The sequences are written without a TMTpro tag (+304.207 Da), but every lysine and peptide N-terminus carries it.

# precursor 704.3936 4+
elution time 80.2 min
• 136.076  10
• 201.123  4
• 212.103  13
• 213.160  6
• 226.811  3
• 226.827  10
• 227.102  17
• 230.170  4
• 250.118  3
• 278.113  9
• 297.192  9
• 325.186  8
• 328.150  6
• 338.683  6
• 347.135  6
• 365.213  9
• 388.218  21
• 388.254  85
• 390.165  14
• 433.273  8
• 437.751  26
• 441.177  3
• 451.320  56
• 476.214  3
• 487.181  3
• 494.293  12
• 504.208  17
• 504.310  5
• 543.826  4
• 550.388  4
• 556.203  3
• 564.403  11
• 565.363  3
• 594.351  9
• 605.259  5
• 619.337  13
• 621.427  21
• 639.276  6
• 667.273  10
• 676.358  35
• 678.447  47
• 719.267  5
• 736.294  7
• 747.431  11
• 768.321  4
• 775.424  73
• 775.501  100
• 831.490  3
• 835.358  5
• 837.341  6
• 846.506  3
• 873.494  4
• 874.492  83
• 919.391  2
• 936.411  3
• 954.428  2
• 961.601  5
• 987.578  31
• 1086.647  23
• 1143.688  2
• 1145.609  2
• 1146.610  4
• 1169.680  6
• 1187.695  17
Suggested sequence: QADGVVIVTPEYNYSVPGGLK - confident, 99%
Modified residues: only the fixed ones | Backbone bonds with an ion: 15 of 20 | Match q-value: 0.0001 | Order taken from the database: P10-Y14, S15-V16
Labelled peaks:
• 136.076  10 [imm. Y]
• 201.123  4 [internal VT]
• 212.103  13 [internal PGG]
• 213.160  6 [internal VI]
• 226.811  3 [?]
• 226.827  10 [?]
• 227.102  17 [internal PE]
• 230.170  4 [?]
• 250.118  3 [internal YN-CO]
• 278.113  9 [internal YN]
• 297.192  9 [?]
• 325.186  8 [internal PGGL]
• 328.150  6 [internal TPE]
• 338.683  6 [?]
• 347.135  6 [?]
• 365.213  9 [?]
• 388.218  21 [?]
• 388.254  85 [y5++]
• 390.165  14 [internal PEY]
• 433.273  8 [b1]
• 437.751  26 [?]
• 441.177  3 [internal YNY]
• 451.320  56 [y1]
• 476.214  3 [?]
• 487.181  3 [?]
• 494.293  12 [?]
• 504.208  17 [internal PEYN]
• 504.310  5 [b2]
• 543.826  4 [?]
• 550.388  4 [?]
• 556.203  3 [?]
• 564.403  11 [y2]
• 565.363  3 [?]
• 594.351  9 [?]
• 605.259  5 [?]
• 619.337  13 [b3]
• 621.427  21 [y3]
• 639.276  6 [?]
• 667.273  10 [internal PEYNY]
• 676.358  35 [b4]
• 678.447  47 [y4]
• 719.267  5 [?]
• 736.294  7 [?]
• 747.431  11 [a5]
• 768.321  4 [?]
• 775.424  73 [b5]
• 775.501  100 [y5]
• 831.490  3 [?]
• 835.358  5 [?]
• 837.341  6 [?]
• 846.506  3 [a6]
• 873.494  4 [?]
• 874.492  83 [b6]
• 919.391  2 [?]
• 936.411  3 [?]
• 954.428  2 [?]
• 961.601  5 [y7]
• 987.578  31 [b7]
• 1086.647  23 [b8]
• 1143.688  2 [?]
• 1145.609  2 [?]
• 1146.610  4 [?]
• 1169.680  6 [b9-H2O]
• 1187.695  17 [b9]

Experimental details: The protein sample was treated with trypsin for digestion. MS instrument: Orbitrap Fusion Lumos.